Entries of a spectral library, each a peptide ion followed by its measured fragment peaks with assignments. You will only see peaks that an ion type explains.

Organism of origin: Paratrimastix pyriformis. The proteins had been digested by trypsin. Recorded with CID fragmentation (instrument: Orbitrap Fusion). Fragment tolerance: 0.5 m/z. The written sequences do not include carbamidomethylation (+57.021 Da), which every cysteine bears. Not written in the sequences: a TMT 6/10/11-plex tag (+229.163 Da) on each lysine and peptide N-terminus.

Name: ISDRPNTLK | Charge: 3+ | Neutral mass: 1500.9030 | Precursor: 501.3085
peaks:
mass=343.21;height=17 [b1]
mass=351.18;height=36 [b4++]
mass=376.33;height=43 [y1]
mass=456.77;height=58 [b6++]
mass=479.31;height=89 [y6++]
mass=489.67;height=100 [y2]
mass=495.41;height=55 [parent-H2O+++]
mass=545.38;height=57 [b3]
mass=546.45;height=10 [b3 M+1]
mass=580.41;height=31 [y8++]
mass=801.52;height=30 [y5]
//
Reliability: 99%

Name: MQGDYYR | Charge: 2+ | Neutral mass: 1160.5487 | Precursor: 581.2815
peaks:
mass=175.21;height=4 [y1]
mass=321.25;height=4 [y2-NH3]
mass=333.27;height=3 [a1]
mass=338.26;height=1 [y2]
mass=361.26;height=6 [b1]
mass=461.30;height=1 [a2]
mass=484.21;height=2 [y3-NH3]
mass=489.31;height=5 [b2]
mass=501.23;height=89 [y3]
mass=502.14;height=6 [y3 M+1]
mass=546.29;height=2 [b3]
mass=572.47;height=10 [parent-H2O++]
mass=661.33;height=100 [b4]
mass=673.25;height=4 [y5]
mass=801.42;height=8 [y6]
mass=824.57;height=22 [b5]
mass=959.40;height=2 [a6]
mass=987.62;height=16 [b6]
//
Reliability: 99%

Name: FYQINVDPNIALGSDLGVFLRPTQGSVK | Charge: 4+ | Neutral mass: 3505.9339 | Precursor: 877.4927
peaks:
mass=376.41;height=13 [y1]
mass=551.67;height=81 [y8++]
mass=619.58;height=10 [y4]
mass=668.62;height=12 [b3 or y17+++]
mass=681.47;height=47 [y10++]
mass=731.20;height=23 [y11++]
mass=759.60;height=55 [y12++]
mass=781.42;height=14 [b4]
mass=782.47;height=9 [b4 M+1]
mass=816.23;height=38 [y13++]
mass=917.20;height=28 [y15++]
mass=939.36;height=8 [b15++]
mass=945.73;height=100 [y7 or y16++]
mass=994.58;height=31 [b6]
mass=1002.33;height=40 [y17++]
mass=1024.49;height=14 [b17++]
mass=1037.93;height=49 [y18++]
mass=1073.94;height=22 [b18++]
mass=1109.70;height=39 [b7]
mass=1110.72;height=17 [b7 M+1]
mass=1147.60;height=16 [b19++]
mass=1433.95;height=7 [b10]
//
Reliability: 99%

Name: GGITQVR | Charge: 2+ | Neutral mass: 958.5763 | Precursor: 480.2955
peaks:
mass=158.09;height=16 [y1-NH3]
mass=175.18;height=51 [y1]
mass=274.24;height=7 [y2]
mass=429.31;height=10 [a3]
mass=457.39;height=58 [b3]
mass=471.41;height=47 [parent-H2O++]
mass=503.28;height=8 [y4]
mass=540.38;height=9 [b4-H2O]
mass=558.22;height=26 [b4]
mass=658.33;height=6 [a5]
mass=668.47;height=14 [b5-H2O]
mass=673.41;height=11 [y6]
mass=686.38;height=100 [b5]
mass=687.39;height=7 [b5 M+1]
mass=785.49;height=53 [b6]
//
Reliability: 98%

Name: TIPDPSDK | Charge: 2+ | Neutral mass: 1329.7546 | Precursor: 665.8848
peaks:
mass=303.35;height=2 [a1]
mass=331.33;height=15 [b1]
mass=376.29;height=30 [y1]
mass=377.23;height=2 [y1 M+1]
mass=416.39;height=6 [a2]
mass=426.36;height=5 [b2-H2O]
mass=444.28;height=31 [b2]
mass=445.19;height=2 [b2 M+1]
mass=491.30;height=3 [y2]
mass=578.32;height=2 [y3]
mass=638.40;height=1 [b4-H2O]
mass=656.47;height=100 [b4]
mass=675.35;height=84 [y4]
mass=887.50;height=34 [y6]
mass=955.63;height=17 [b7]
mass=1000.59;height=4 [y7]
//
Reliability: 99%